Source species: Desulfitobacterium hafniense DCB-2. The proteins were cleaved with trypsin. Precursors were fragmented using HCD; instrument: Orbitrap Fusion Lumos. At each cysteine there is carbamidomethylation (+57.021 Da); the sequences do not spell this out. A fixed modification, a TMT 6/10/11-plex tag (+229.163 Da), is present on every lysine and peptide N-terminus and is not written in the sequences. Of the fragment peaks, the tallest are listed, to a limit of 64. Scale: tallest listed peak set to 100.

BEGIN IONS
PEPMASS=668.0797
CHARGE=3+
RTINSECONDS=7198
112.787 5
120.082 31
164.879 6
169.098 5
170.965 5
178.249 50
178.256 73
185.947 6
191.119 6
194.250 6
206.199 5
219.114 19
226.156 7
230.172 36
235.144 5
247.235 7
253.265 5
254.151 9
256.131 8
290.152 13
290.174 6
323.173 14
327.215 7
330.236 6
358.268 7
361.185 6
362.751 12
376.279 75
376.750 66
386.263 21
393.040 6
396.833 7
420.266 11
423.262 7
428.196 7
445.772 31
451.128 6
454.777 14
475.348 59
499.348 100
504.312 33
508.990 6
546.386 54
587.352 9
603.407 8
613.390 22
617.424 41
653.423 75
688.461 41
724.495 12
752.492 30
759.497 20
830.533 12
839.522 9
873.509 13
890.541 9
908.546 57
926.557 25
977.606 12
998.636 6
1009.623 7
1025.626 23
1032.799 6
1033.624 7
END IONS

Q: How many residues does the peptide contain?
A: 17 amino acid residues.

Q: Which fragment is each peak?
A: 376.279 = y(1) +K; 475.348 = y(2) +V; 546.386 = y(3) +A; 617.424 = y(4) +A; 688.461 = y(5) +A; 759.497 = y(6) +A; 830.533 = y(7) +A; 977.606 = y(8) +F; 386.263 = b(2) +GV; 499.348 = b(3) +I; 653.423 = b(5) +PG; 752.492 = b(6) +V; 839.522 = b(7) +S; 926.557 = b(8) +S; 1025.626 = b(9) +V; 908.546 = b(8)-H2O; 358.268 = a(2); 724.495 = a(6); 191.119 = int FA-CO; 219.114 = int FA; 254.151 = int PGV; 290.152 = int FAA; 120.082 = imm(F); 230.172 = whole tag

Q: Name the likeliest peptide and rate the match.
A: GVIPGVSSVFAAAAAVK
ID confidence: confident
Lower-ranked matches: nothing close

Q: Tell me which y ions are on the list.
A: y1, y2, y3, y4, y5, y6, y7 and y8.

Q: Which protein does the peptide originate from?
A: Precorrin-4 C11-methyltransferase (Dhaf_1298, B8G236), residues 114 to 130.

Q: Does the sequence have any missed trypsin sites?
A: Zero missed sites.

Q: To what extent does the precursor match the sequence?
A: Calculated m/z 668.0749 implies an error of +7.2 ppm.